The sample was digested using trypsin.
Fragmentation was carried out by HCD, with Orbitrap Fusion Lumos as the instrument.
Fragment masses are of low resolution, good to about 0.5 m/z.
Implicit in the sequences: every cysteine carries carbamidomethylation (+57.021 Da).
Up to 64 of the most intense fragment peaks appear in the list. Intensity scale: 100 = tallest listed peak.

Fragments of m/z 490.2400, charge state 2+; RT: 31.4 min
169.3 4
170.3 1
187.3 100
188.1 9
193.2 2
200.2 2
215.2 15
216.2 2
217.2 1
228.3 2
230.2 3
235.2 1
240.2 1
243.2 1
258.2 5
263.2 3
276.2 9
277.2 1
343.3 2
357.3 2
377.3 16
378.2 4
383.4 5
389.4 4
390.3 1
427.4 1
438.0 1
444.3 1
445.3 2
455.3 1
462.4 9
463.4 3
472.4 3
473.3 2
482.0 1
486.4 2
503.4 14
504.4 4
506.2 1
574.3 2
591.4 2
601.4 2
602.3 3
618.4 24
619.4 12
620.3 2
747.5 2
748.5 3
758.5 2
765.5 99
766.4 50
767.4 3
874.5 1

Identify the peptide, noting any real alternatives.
{"DVFDNIEK": "99%"}

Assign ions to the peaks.
y2+ +EK = 276.2, y3+ +I = 389.4, y4+ +N = 503.4, y5+ +D = 618.4, y6+ +F = 765.5, y6++ = 383.4, b2+ +DV = 215.2, y2-H2O+ = 258.2, y5-NH3+ = 601.4, y6-H2O+ = 747.5, y6-NH3+ = 748.5, a2+ = 187.3, y3+ M+1 = 390.3, y4+ M+1 = 504.4, y5+ M+1 = 619.4, y6+ M+1 = 766.4

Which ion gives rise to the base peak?
Peak at m/z 187.3, assigned a2+: the first 2 residues (DV), charge 1+, minus CO.

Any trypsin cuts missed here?
Zero.

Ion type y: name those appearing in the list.
y2, y3, y4, y5 and y6.

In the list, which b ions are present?
b2.